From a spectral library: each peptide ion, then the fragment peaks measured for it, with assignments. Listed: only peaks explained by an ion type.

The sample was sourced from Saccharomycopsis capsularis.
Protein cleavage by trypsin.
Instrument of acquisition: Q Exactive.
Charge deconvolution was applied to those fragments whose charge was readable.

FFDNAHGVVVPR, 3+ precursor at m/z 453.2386
{110.071, 16%} [Imm-H]
{120.080, 100%} [Imm-F]
{158.092, 2%} [y1-NH3]
{175.118, 4%} [y1]
{195.087, 2%} [HG internal]
{209.102, 2%} [AH internal]
{230.075, 5%} [DN internal]
{255.143, 7%} [y2-NH3]
{256.164, 1%} [GVV internal]
{263.101, 1%} [FD internal]
{267.148, 13%} [a2]
{272.170, 7%} [y2]
{371.238, 2%} [y3]
{377.143, 2%} [FDN internal]
{470.305, 6%} [y4]
{569.372, 4%} [y5]
{605.812, 2%} [y11++]
{606.319, 2%} [y11++ M+1]
{626.394, 30%} [y6]
{763.451, 25%} [y7]
{1063.554, 5%} [y10]
ID confidence: near certain

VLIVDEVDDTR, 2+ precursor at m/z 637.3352
{158.092, 1%} [y1-NH3]
{175.119, 6%} [y1]
{185.164, 89%} [a2]
{199.180, 6%} [LI-CO internal]
{213.159, 100%} [b2]
{215.101, 4%} [VD internal]
{227.175, 5%} [LI internal]
{245.076, 2%} [DE internal]
{276.166, 71%} [y2]
{326.243, 17%} [b3]
{328.187, 3%} [IVD internal]
{344.145, 5%} [VDE internal]
{391.193, 9%} [y3]
{506.219, 6%} [y4]
{605.287, 14%} [y5]
{734.329, 19%} [y6]
{849.354, 48%} [y7]
{948.422, 48%} [y8]
{1061.506, 32%} [y9]
ID confidence: near certain